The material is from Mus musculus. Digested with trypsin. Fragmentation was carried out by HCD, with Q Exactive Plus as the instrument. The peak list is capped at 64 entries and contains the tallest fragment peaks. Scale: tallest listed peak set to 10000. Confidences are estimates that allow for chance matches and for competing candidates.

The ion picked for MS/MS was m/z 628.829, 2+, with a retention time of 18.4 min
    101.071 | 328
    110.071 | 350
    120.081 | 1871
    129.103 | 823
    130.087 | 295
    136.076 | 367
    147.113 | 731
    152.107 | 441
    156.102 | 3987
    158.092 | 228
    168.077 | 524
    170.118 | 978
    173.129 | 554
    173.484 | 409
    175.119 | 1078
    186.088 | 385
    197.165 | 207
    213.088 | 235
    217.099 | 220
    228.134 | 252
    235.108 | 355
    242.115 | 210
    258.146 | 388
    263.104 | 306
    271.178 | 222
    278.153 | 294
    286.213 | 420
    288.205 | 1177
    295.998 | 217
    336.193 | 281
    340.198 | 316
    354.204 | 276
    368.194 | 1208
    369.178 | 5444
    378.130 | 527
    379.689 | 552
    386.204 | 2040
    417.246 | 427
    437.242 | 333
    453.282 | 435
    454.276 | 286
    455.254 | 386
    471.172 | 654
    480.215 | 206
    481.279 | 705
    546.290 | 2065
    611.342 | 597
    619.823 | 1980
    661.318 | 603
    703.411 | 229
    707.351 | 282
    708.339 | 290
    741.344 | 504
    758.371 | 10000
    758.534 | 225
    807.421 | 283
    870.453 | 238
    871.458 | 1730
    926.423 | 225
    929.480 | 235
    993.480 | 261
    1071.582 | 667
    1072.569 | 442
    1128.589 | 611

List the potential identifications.
QGK[Lactyl]IPDEELR (90%)

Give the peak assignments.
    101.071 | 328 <a1>
    110.071 | 350 <?>
    120.081 | 1871 <?>
    129.103 | 823 <?>
    130.087 | 295 <?>
    136.076 | 367 <?>
    147.113 | 731 <?>
    152.107 | 441 <?>
    156.102 | 3987 <?>
    158.092 | 228 <a2>
    168.077 | 524 <b2-H2O>
    170.118 | 978 <?>
    173.129 | 554 <?>
    173.484 | 409 <?>
    175.119 | 1078 <y1>
    186.088 | 385 <b2>
    197.165 | 207 <?>
    213.088 | 235 <internal PD>
    217.099 | 220 <?>
    228.134 | 252 <?>
    235.108 | 355 <?>
    242.115 | 210 <?>
    258.146 | 388 <internal GK[Lactyl]>
    263.104 | 306 <?>
    271.178 | 222 <y2-NH3>
    278.153 | 294 <?>
    286.213 | 420 <?>
    288.205 | 1177 <y2>
    295.998 | 217 <?>
    336.193 | 281 <?>
    340.198 | 316 <?>
    354.204 | 276 <?>
    368.194 | 1208 <b3-H2O>
    369.178 | 5444 <b3-NH3>
    378.130 | 527 <?>
    379.689 | 552 <y6^2>
    386.204 | 2040 <b3>
    417.246 | 427 <y3>
    437.242 | 333 <?>
    453.282 | 435 <?>
    454.276 | 286 <?>
    455.254 | 386 <?>
    471.172 | 654 <internal PDEE>
    480.215 | 206 <?>
    481.279 | 705 <b4-H2O>
    546.290 | 2065 <y4>
    611.342 | 597 <?>
    619.823 | 1980 <p-H2O^2>
    661.318 | 603 <y5>
    703.411 | 229 <?>
    707.351 | 282 <?>
    708.339 | 290 <?>
    741.344 | 504 <y6-NH3>
    758.371 | 10000 <y6>
    758.534 | 225 <?>
    807.421 | 283 <?>
    870.453 | 238 <?>
    871.458 | 1730 <y7>
    926.423 | 225 <?>
    929.480 | 235 <?>
    993.480 | 261 <?>
    1071.582 | 667 <?>
    1072.569 | 442 <?>
    1128.589 | 611 <y9>

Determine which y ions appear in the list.
y1, y2, y3, y4, y5, y6, y7 and y9.